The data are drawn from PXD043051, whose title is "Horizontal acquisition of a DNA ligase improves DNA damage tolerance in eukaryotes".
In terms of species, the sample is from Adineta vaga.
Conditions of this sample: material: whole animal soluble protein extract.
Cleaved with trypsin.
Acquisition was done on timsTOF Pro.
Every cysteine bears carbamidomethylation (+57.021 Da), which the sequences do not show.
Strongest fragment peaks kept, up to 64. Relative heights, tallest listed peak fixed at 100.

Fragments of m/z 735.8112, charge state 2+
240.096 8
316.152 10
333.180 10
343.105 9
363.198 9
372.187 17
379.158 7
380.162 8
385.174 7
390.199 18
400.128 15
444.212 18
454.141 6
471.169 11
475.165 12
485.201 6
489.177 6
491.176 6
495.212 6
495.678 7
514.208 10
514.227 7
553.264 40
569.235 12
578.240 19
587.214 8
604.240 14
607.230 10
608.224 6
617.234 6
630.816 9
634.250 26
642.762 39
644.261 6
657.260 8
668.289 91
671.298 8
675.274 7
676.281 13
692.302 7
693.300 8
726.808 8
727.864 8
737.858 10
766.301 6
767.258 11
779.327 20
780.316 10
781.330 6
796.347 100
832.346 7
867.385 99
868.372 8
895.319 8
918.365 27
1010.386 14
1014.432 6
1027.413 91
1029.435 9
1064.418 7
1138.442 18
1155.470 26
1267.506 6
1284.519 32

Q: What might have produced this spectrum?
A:
  SVEQCAQDYENK 99%

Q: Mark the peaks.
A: {"y3": 390.199, "y4": 553.264, "y5": 668.289, "y6": 796.347, "y7": 867.385, "y8": 1027.413, "y8^2+": 514.208, "y9": 1155.470, "y9^2+": 578.240, "y10": 1284.519, "y10^2+": 642.762, "y11^2+": 692.302, "b3": 316.152, "b4": 444.212, "b5": 604.240, "b6": 675.274, "b8": 918.365, "y3-H2O": 372.187, "y6-NH3": 779.327, "y8-NH3": 1010.386, "y9-NH3": 1138.442, "y9-H2O^2+": 569.235, "y10-NH3": 1267.506, "y10-NH3^2+": 634.250, "b5-NH3": 587.214, "b6-H2O": 657.260, "precursor-H2O^2+": 726.808, "internal EQCA": 489.177}

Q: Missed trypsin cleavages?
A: None.